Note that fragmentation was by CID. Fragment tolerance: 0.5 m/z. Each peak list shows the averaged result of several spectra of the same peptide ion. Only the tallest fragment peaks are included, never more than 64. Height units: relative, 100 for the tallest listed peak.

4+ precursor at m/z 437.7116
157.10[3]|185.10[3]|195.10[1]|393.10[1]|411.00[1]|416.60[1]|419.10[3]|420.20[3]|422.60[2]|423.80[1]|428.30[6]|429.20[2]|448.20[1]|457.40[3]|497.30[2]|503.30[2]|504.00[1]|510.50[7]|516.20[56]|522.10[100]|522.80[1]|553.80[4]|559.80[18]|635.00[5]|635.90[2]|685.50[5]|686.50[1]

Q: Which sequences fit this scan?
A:
1. ALGHTPEEEHAENVSK (confidence 0.99)

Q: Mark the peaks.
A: 157.10 is a2 | 185.10 is b2 | 516.20 is y14-H2O^3+ | 522.10 is y9^2+ or y14^3+ | 559.80 is y15^3+ | 635.00 is y11^2+ | 685.50 is y12^2+

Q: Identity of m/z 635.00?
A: You are looking at y11^2+ at m/z 635.00, which corresponds to the last 11 residues (PEEEHAENVSK), charge 2+.

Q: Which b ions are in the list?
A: b2.

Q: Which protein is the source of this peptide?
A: Ribosome assembly factor mrt4 (mrt4, Q9USZ6), residues 76 to 91.